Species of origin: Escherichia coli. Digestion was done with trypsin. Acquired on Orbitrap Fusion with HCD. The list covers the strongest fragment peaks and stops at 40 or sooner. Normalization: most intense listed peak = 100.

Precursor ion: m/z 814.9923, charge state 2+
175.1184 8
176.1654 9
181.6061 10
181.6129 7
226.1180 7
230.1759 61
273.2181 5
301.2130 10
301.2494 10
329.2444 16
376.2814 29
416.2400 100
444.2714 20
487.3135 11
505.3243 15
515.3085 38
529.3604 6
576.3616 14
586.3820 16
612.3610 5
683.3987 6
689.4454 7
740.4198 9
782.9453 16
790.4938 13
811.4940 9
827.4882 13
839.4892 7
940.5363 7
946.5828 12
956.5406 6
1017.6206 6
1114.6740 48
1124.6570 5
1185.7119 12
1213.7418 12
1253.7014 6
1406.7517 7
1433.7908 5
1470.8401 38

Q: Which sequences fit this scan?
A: {"(tmt)-ADVPAGVTLAEK(tmt)": "99%"}

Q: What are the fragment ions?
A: 273.2181: a1+, 301.2130: b1+, 376.2814: y1+, 416.2400: b2+, 487.3135: a3+, 505.3243: y2+, 515.3085: b3+, 576.3616: y3+, 612.3610: b4+, 683.3987: b5+, 689.4454: y4+, 740.4198: b6+, 790.4938: y5+, 811.4940: a7+, 839.4892: b7+, 940.5363: b8+, 946.5828: y7+, 1017.6206: y8+, 1114.6740: y9+, 1124.6570: b10+, 1213.7418: y10+, 1253.7014: b11+

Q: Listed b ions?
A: b1, b2, b3, b4, b5, b6, b7, b8, b10 and b11.

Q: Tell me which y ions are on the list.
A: y1, y2, y3, y4, y5, y7, y8, y9 and y10.